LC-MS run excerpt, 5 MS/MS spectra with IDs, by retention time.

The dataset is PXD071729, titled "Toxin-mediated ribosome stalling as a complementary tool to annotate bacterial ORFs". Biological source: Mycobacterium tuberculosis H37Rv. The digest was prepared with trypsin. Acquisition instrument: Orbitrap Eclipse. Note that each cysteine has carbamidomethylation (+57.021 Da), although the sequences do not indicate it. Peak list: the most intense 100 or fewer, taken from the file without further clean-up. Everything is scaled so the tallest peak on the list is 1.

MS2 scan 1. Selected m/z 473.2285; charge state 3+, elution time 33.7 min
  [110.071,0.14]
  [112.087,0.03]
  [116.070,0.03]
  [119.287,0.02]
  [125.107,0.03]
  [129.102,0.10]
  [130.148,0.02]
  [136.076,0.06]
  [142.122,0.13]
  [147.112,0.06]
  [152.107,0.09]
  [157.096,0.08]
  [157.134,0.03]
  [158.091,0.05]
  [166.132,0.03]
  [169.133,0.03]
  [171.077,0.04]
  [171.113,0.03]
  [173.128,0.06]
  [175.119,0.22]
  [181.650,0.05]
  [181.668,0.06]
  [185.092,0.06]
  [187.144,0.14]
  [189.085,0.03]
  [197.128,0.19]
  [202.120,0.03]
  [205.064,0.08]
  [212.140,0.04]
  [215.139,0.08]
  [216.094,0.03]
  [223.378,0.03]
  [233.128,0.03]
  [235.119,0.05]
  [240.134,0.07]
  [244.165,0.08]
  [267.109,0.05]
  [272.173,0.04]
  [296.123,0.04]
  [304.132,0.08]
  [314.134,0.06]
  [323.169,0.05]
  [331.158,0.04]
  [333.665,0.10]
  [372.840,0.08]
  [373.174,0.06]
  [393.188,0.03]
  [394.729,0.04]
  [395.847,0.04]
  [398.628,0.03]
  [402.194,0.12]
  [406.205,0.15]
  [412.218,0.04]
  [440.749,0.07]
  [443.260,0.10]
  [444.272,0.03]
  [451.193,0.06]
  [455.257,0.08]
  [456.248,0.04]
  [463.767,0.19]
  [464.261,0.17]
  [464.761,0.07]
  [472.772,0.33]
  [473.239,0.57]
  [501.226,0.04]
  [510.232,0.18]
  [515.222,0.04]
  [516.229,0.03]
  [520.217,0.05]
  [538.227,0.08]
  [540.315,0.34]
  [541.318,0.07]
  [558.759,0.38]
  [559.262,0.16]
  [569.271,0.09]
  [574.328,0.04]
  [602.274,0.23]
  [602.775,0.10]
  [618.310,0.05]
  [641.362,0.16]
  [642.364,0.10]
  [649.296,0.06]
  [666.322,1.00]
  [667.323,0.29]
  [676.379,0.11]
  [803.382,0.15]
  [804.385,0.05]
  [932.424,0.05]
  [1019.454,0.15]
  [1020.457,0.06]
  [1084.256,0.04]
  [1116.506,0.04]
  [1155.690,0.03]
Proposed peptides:
* LTSPSEHPYGSSR: 0.99
Elemental formula: C60H92N18O22; Explained intensity: 53%; Bond coverage: 9 of 12; Source protein: dCTP deaminase, dUMP-forming (dcd, P9WP17); Location: 154-166; Measured neutral mass: 1416.664 Da; Order taken from the database: L1-T2, G10-S12
Peaks accounted for: 110.071: imm(H) | 112.087: imm(R-NH3) | 136.076: imm(Y) | 157.096: int(SP-CO) | 158.091: y(1)-NH3 | 175.119: y(1) | 185.092: int(SP) | 187.144: a(2) | 197.128: b(2)-H2O | 215.139: b(2) | 235.119: int(HP) | 267.109: int(EH) | 296.123: int(PSE-H2O) | 314.134: int(PSE) | 333.665: y(6)^2 | 372.840: y(10)^3 | 373.174: int(TSPS) | 393.188: y(7)-H2O^2 | 402.194: y(7)^2 | 406.205: y(4) | 451.193: int(PSEH) | 501.226: y(9)-H2O^2 | 510.232: y(9)^2 | 558.759: y(10)^2 | 559.262: y(10)^2 iso1 | 569.271: y(5) | 602.274: y(11)^2 | 602.775: y(11)^2 iso1 | 649.296: y(6)-NH3 | 666.322: y(6) | 667.323: y(6) iso1 | 803.382: y(7) | 804.385: y(7) iso1 | 932.424: y(8) | 1019.454: y(9) | 1020.457: y(9) iso1 | 1116.506: y(10)
Likely also present: M(ox)GVTPPQAK (2+, m/z 472.75): 147.112: y(1) | 205.064: b(2) | 304.132: b(3) | 443.260: y(4) | 540.315: y(5) | 641.362: y(6)

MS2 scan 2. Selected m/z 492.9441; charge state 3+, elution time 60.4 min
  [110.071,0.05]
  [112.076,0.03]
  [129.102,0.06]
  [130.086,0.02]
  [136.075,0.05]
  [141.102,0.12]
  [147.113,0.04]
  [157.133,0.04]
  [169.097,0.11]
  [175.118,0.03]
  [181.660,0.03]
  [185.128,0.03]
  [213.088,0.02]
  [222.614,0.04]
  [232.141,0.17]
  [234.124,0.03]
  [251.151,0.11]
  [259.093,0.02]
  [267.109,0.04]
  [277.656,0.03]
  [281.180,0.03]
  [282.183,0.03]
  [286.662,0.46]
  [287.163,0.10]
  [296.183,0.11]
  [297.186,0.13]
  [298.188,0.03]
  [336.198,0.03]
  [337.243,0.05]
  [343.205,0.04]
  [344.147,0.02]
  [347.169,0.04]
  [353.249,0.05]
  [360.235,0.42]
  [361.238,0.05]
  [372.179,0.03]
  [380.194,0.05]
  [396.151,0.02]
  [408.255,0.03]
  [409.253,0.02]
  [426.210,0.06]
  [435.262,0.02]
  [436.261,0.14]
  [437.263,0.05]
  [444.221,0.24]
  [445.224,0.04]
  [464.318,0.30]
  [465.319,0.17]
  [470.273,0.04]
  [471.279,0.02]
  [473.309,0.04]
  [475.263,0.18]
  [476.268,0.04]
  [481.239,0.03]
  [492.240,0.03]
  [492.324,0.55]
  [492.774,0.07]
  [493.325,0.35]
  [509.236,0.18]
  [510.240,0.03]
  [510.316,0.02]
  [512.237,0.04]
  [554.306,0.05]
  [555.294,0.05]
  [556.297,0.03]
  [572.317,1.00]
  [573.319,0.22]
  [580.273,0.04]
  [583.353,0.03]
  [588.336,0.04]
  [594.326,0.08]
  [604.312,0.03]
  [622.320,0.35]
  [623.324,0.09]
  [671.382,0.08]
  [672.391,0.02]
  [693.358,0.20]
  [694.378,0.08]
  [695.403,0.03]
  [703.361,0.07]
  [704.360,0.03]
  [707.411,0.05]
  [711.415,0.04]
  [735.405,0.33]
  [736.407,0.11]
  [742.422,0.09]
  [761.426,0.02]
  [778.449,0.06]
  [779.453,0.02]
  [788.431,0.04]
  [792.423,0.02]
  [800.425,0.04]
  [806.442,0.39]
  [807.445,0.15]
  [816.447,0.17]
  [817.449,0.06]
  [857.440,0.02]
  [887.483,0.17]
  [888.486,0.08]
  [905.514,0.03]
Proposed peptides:
* LHEELLAVPDGRK: 0.99
Elemental formula: C65H109N19O20; Explained intensity: 55%; Bond coverage: 10 of 12; Source protein: Uncharacterized protein Rv0036c (Rv0036c, P9WM91); Location: 106-118; Measured neutral mass: 1475.810 Da; Order taken from the database: L1-H2, G11-R12
Peaks accounted for: 110.071: imm(H) | 129.102: y(1)-H2O | 130.086: y(1)-NH3 | 147.113: y(1) | 157.133: int(LA-CO) | 185.128: int(LA) | 213.088: int(PD) | 251.151: b(2) | 259.093: int(EE) | 267.109: int(HE) | 277.656: y(5)-H2O^2 | 286.662: y(5)^2 | 287.163: y(5)^2 iso1 | 336.198: y(6)^2 | 360.235: y(3) | 361.238: y(3) iso1 | 372.179: int(EEL) | 380.194: b(3) | 396.151: int(HEE) | 426.210: int(PDGR) | 475.263: y(4) | 476.268: y(4) iso1 | 481.239: a(4) | 509.236: b(4) | 510.240: b(4) iso1 | 554.306: y(5)-H2O | 555.294: y(5)-NH3 | 556.297: y(5)-NH3 iso1 | 572.317: y(5) | 573.319: y(5) iso1 | 594.326: a(5) | 604.312: b(5)-H2O | 622.320: b(5) | 623.324: b(5) iso1 | 671.382: y(6) | 672.391: y(6) iso1 | 707.411: a(6) | 735.405: b(6) | 736.407: b(6) iso1 | 742.422: y(7) | 778.449: a(7) | 779.453: a(7) iso1 | 788.431: b(7)-H2O | 806.442: b(7) | 807.445: b(7) iso1 | 905.514: b(8)
Likely also present: RALELQAPSVVHR (3+, m/z 492.62): 175.118: y(1) | 470.273: b(4) | 510.316: y(4) | 583.353: b(5) | 711.415: b(6)

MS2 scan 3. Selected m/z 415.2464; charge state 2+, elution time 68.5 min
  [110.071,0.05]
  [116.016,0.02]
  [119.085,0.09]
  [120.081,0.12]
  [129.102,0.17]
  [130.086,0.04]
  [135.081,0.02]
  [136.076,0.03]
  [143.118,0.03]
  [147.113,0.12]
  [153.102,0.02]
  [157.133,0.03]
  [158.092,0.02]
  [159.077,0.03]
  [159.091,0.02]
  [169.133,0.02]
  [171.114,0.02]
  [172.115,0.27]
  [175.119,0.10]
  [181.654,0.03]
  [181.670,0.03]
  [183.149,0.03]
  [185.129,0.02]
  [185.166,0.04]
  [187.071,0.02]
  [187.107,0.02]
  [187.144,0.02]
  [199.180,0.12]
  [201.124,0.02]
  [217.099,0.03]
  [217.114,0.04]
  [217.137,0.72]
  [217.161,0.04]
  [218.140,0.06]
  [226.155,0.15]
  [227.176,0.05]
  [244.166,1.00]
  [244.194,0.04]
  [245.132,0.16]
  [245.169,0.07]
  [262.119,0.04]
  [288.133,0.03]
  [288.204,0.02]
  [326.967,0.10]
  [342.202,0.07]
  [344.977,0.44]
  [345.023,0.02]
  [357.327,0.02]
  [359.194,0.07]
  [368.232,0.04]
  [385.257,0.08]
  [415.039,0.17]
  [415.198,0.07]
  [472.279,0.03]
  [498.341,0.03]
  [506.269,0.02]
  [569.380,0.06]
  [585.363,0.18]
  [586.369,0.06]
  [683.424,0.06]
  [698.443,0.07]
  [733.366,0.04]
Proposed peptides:
* MILIDPK: 0.99
Elemental formula: C38H68N8O10S; Explained intensity: 56%; Bond coverage: 6 of 6; Source protein: DNA translocase FtsK (ftsK, P9WNA3); Location: 521-527; Measured neutral mass: 828.478 Da; Order taken from the database: none
Peaks accounted for: 129.102: y(1)-H2O | 130.086: y(1)-NH3 | 147.113: y(1) | 199.180: int(IL-CO) | 217.137: a(2) | 218.140: a(2) iso1 | 226.155: y(2)-H2O | 227.176: int(IL) | 244.166: y(2) | 245.132: b(2) | 245.169: y(2) iso1 | 342.202: int(LID) | 359.194: y(3) | 472.279: y(4) | 585.363: y(5) | 586.369: y(5) iso1 | 698.443: y(6)

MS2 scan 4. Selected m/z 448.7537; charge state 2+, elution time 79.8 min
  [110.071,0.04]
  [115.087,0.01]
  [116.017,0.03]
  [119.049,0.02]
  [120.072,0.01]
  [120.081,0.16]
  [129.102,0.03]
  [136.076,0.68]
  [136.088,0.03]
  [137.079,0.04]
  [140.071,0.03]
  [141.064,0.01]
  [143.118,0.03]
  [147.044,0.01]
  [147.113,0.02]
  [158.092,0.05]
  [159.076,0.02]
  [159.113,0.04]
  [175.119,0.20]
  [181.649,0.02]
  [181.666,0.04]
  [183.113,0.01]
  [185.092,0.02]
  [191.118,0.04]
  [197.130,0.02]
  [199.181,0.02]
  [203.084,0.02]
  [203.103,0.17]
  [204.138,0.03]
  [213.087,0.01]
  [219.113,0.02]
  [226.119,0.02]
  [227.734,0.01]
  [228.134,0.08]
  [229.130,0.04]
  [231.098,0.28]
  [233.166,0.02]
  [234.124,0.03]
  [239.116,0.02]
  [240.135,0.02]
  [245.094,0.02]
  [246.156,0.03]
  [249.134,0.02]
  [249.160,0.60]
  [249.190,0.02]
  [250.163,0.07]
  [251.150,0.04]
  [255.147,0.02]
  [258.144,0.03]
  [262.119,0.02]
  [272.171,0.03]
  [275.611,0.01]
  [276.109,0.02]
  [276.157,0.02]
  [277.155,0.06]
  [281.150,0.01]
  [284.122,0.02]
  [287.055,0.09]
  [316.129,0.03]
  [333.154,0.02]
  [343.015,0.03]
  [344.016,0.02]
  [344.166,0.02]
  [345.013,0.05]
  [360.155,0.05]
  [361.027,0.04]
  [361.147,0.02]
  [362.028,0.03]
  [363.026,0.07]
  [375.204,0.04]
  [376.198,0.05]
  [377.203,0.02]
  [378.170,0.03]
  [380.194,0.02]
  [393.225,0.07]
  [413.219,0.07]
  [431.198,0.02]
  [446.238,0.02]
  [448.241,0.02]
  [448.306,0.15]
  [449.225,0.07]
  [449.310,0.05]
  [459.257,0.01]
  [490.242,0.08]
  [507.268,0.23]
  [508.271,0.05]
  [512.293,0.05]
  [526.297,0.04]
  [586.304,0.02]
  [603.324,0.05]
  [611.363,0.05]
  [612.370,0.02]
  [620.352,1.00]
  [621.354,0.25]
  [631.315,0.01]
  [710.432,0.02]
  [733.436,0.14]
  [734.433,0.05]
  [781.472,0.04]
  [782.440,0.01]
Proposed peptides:
* YILNFAR: 0.99
Elemental formula: C43H65N11O10; Explained intensity: 63%; Bond coverage: 6 of 6; Source protein: Conserved protein (Rv3091, I6YB49); Location: 79-85; Measured neutral mass: 895.493 Da; Order taken from the database: none
Peaks accounted for: 120.081: imm(F) | 136.076: imm(Y) | 137.079: imm(Y) iso1 | 158.092: y(1)-NH3 | 175.119: y(1) | 191.118: int(FA-CO) | 219.113: int(FA) | 228.134: int(LN) | 229.130: y(2)-NH3 | 234.124: int(NF-CO) | 246.156: y(2) | 249.160: a(2) | 250.163: a(2) iso1 | 262.119: int(NF) | 277.155: b(2) | 333.154: int(NFA) | 375.204: int(LNF) | 376.198: y(3)-NH3 | 377.203: y(3)-NH3 iso1 | 393.225: y(3) | 446.238: int(LNFA) | 490.242: y(4)-NH3 | 507.268: y(4) | 508.271: y(4) iso1 | 603.324: y(5)-NH3 | 620.352: y(5) | 621.354: y(5) iso1 | 733.436: y(6) | 734.433: y(6) iso1
Likely also present: TESVFAVVVTHR (3+, m/z 448.91): 231.098: b(2) | 512.293: y(4) | 611.363: y(5) | 710.432: y(6) | 781.472: y(7)

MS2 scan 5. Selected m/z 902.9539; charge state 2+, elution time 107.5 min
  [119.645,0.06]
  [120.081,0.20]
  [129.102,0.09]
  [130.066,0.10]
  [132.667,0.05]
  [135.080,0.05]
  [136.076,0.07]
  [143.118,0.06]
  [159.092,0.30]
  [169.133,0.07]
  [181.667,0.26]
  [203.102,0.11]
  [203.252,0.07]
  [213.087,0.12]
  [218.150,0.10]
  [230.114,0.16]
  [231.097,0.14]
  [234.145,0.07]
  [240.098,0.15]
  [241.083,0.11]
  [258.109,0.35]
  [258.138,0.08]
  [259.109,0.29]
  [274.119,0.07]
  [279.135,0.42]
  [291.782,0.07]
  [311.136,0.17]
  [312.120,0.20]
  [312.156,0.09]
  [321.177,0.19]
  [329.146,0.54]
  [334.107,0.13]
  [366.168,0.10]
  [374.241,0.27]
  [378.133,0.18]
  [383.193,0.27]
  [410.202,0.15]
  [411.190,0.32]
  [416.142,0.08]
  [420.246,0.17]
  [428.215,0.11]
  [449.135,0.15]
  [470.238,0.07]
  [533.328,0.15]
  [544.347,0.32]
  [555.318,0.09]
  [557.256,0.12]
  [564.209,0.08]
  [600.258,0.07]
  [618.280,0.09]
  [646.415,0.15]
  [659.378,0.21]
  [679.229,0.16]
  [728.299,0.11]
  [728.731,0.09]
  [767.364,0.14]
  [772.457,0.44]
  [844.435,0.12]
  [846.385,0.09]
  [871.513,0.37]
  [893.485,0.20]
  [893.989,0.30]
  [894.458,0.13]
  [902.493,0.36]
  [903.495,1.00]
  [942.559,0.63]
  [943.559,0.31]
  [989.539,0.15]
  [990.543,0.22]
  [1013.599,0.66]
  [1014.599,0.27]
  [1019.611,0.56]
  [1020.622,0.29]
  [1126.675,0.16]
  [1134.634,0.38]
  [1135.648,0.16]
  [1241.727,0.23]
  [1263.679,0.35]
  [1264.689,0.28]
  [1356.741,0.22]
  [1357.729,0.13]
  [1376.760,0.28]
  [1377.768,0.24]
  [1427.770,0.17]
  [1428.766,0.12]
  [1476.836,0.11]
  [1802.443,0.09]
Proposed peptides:
* TEM(ox)ADDLAAVLDGLGVAK: 0.99
Elemental formula: C76H129N19O29S; Explained intensity: 32%; Bond coverage: 13 of 17; Source protein: Possible epoxide hydrolase EphF (Epoxide hydratase) (Arene-oxide hydratase) (ephF, P96811); Location: 84-101; Measured neutral mass: 1803.893 Da; Order taken from the database: T1-E2, G13-L14, G15-V16, A17-K18
Peaks accounted for: 129.102: y(1)-H2O | 203.102: a(2) | 213.087: b(2)-H2O | 218.150: y(2) | 231.097: b(2) | 334.107: int(M(ox)AD) | 374.241: y(4) | 378.133: b(3) | 449.135: int(M(ox)ADD) | 544.347: y(6) | 659.378: y(7) | 679.229: b(6) | 772.457: y(8) | 871.513: y(9) | 894.458: prec-NH3^2 | 942.559: y(10) | 943.559: y(10) iso1 | 1013.599: y(11) | 1014.599: y(11) iso1 | 1126.675: y(12) | 1241.727: y(13) | 1356.741: y(14) | 1427.770: y(15) | 1428.766: y(15) iso1
Likely also present: QEAVLEDPYILLVSSK (2+, m/z 902.49): 234.145: y(2) | 258.109: b(2) | 321.177: y(3) | 329.146: b(3) | 420.246: y(4) | 428.215: b(4) | 533.328: y(5) | 646.415: y(6) | 1019.611: y(9) | 1134.634: y(10) | 1263.679: y(11) | 1376.760: y(12)